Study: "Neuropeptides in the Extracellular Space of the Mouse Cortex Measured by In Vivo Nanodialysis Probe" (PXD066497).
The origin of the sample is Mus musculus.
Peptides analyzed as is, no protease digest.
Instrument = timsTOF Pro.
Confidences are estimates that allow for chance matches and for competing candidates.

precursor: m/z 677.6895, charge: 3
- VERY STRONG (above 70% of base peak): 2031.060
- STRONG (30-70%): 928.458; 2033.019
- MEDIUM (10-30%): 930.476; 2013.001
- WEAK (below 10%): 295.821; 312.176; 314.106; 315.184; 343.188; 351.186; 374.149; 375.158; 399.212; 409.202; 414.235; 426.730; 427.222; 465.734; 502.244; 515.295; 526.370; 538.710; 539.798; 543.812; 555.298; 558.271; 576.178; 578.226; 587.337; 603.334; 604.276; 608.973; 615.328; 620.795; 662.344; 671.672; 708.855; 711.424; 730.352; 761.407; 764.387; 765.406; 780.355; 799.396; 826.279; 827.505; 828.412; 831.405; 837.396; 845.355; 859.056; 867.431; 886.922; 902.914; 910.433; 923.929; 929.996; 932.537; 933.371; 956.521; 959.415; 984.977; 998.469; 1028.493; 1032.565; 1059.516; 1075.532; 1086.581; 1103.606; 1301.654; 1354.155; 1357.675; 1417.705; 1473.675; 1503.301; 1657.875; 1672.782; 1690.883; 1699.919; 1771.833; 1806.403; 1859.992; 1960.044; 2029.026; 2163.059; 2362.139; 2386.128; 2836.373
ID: ATGLVKKEEFPTDLKPEE [confident, 99%]
Molecular formula: C91H147N21O31
Theoretical neutral mass: 2030.0572 Da
Mass error: -5.2 ppm
Backbone bonds with an ion: 10 of 17
Source protein: Beta-synuclein (Sncb, Q91ZZ3)
Location: 79-96
Stretches of unproven order: G3-E8, P16-E18
Peaks accounted for:
374.149: y3
502.244: y4
615.328: y5
730.352: y6
765.406: b14^2
827.505: b8
831.405: y7
928.458: y8
929.996: y16^2
1075.532: y9
1086.581: b10-NH3
1103.606: b10
1960.044: y17
2031.060: p